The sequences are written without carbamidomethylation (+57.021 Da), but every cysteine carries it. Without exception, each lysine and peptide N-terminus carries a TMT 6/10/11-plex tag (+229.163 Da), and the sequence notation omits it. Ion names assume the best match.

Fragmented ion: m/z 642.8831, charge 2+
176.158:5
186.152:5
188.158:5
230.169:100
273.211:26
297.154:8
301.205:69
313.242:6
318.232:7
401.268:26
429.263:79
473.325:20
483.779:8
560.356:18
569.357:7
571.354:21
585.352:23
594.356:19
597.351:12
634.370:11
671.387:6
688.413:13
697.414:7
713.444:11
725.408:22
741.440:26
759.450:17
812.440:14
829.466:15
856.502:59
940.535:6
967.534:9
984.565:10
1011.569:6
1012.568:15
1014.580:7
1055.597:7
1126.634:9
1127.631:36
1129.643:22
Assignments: 230.17 whole tag, 273.21 a1, 297.15 int QPA, 301.21 b1, 401.27 a2, 429.26 b2, 473.33 y2, 483.78 y7-H2O^2+, 560.36 y3, 569.36 a4, 585.35 b7^2+, 597.35 b4, 634.37 precursor-NH3^2+, 671.39 y4-NH3, 688.41 y4, 697.41 a5, 725.41 b5, 741.44 y5-H2O, 759.45 y5, 812.44 b6, 856.50 y6, 967.53 y7-NH3, 984.57 y7
ID: AQPAQSKP
Conf.: confident, 99%
Other possibilities: none
Mods: only the fixed ones; Chemical formula: C51[13C]8H99N13[15N]2O16; Calculated mass: 1283.7603 Da; Explained intensity: 74%; Bond coverage: 7 of 7; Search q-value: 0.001; Cleavage: one end was not made by the enzyme; Stretches of unproven order: none

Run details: Protein digestion was performed with trypsin. Fragmentation used: HCD.